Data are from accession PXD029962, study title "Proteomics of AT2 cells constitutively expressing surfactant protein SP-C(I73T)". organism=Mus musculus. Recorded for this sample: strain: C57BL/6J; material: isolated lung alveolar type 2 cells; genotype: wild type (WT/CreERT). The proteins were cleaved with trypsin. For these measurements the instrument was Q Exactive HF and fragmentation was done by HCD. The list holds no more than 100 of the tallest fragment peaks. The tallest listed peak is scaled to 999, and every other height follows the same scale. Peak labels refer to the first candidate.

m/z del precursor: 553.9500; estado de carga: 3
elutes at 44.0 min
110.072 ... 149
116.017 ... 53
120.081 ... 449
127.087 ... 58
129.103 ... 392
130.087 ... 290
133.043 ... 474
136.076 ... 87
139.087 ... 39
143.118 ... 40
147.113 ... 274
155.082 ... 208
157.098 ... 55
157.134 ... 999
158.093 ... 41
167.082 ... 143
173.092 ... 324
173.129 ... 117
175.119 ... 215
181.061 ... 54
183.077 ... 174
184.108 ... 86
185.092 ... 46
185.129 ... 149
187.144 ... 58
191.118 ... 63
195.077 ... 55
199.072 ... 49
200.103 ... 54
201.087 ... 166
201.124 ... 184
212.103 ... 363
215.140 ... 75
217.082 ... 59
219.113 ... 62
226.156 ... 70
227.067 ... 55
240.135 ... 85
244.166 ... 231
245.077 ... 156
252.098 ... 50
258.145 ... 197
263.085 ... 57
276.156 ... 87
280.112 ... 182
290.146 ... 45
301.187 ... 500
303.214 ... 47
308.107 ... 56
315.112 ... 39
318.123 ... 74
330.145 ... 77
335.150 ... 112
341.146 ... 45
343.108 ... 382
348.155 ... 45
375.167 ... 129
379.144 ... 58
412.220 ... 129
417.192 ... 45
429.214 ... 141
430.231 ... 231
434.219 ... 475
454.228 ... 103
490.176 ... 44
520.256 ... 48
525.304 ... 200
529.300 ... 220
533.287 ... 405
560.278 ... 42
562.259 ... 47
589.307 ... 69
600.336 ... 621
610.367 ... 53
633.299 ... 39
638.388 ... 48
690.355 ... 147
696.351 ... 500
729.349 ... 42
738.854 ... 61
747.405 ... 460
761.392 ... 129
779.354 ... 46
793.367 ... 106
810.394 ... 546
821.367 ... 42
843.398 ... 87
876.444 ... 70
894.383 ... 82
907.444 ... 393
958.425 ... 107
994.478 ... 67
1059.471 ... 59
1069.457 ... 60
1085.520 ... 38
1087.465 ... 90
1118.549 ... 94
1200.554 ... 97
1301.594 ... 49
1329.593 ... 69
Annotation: 129.103 = y(1)-H2O+; 130.087 = y(1)-NH3+; 147.113 = y(1)+; 157.134 = a(2)+; 185.129 = b(2)+; 258.145 = y(2)-H2O+; 276.156 = y(2)+; 729.349 = y(12)-H2O++; 876.444 = y(7)+; 1118.549 = y(9)+
Best candidate: AIEDLNQSRDELEK (90%)
Modifications: none; Chemical formula: C68H114N20O28; Monoisotopic mass: 1658.8111 Da; Share of listed intensity explained: 17%; Cleavages seen: 5 of 13; Source protein: Coiled-coil domain containing 170 (Ccdc170, D3YXL0); Protein's organism: Mus musculus; Measured neutral mass: 1658.828 Da; Order taken from the database: A1-I2, E3-L5, N6-Q7, S8-L12
Another precursor seems to contribute: EAC(+57.02)FAVEGPK, 2+, precursor 554.26. Ions: 201.087 = b(2)+; 244.166 = y(2)+; 301.187 = y(3)+; 430.231 = y(4)+; 529.300 = y(5)+; 600.336 = y(6)+; 747.405 = y(7)+